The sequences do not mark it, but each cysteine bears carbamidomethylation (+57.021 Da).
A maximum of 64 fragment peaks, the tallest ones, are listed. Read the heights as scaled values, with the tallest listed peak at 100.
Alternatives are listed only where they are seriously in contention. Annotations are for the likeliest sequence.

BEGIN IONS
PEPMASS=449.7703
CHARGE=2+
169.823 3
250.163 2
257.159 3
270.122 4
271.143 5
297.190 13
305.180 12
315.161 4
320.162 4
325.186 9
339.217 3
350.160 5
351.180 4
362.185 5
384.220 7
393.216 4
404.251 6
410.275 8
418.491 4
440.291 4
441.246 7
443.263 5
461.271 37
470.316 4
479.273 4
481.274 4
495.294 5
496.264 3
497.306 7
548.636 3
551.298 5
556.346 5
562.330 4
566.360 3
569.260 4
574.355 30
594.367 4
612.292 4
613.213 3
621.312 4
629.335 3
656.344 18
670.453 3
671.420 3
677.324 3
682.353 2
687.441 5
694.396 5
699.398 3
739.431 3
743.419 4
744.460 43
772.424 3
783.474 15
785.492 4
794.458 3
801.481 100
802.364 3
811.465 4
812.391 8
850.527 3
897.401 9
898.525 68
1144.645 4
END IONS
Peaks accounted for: 305.180 (y3 +GTK) | 404.251 (y4 +V) | 461.271 (y5 +G) | 574.355 (y6 +I) | 687.441 (y7 +L) | 744.460 (y8 +G) | 801.481 (y9 +G) | 325.186 (b4) | 495.294 (b6 +IG) | 594.367 (b7 +V) | 443.263 (y5-H2O) | 556.346 (y6-H2O) | 783.474 (y9-H2O) | 297.190 (a4)
Match: PGGLIGVGTK (prob. 0.99)
Formula: C40H71N11O12
Monoisotopic mass: 897.5284 Da
Mass error: -2.6 ppm
Share of listed intensity explained: 51%
Cleavages seen: 7 of 9
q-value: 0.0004
Order taken from the database: G8-K10

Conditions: The sample was taken from Mus musculus. Sample details: treatment: proximity-dependent biotinylation of Lima1 interactors; extract: anti-biotin antibody enrichment of biotinylated peptides. Enzyme: trypsin. The instrument in this experiment was timsTOF Pro. Where isotope peaks gave a fragment's charge, it was converted to its singly charged m/z.